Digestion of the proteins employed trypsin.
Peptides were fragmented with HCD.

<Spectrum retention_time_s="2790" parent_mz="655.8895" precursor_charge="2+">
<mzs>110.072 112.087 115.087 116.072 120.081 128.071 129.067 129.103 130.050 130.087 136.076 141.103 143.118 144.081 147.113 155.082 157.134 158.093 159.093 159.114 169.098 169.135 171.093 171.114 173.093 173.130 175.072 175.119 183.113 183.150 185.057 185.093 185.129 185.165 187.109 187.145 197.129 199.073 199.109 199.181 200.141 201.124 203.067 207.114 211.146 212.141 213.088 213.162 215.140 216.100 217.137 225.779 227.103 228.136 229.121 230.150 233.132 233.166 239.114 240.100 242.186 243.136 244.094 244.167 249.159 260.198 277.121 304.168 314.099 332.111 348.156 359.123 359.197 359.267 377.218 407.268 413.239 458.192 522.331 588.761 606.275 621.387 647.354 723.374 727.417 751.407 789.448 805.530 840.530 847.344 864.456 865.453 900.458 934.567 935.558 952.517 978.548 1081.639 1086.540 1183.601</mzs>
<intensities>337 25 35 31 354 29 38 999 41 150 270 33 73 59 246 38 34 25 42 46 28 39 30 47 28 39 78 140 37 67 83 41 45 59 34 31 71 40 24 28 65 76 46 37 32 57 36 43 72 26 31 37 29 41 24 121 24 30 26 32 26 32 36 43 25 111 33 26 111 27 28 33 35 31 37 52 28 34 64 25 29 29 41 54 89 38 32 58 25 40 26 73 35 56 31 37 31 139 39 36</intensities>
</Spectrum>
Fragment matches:
- y1+ +K, 147.11
- y2+ +L, 260.20
- y3+ +V, 359.27
- y4+ +Y, 522.33
- y7+ +ALV, 805.53
- y8+ +E, 934.57
- y9+ +F, 1081.64
- b2+ +TK, 230.15
- b3+ +F, 377.22
- b7+, 789.45
- b8+ +Y, 952.52
- y1-H2O+, 129.10
- y1-NH3+, 130.09
- y2-H2O+, 242.19
- b2-H2O+, 212.14
- internal-FEA, 348.16
- internal-EALV, 413.24
- Imm-F, 120.08
- Imm-Y, 136.08
Putative peptide: TKFEALVYVLK
Confidence in the match: moderate
Competing matches: TKFEAIVYVLK (very low)
The I/L forms fit the peaks equally well.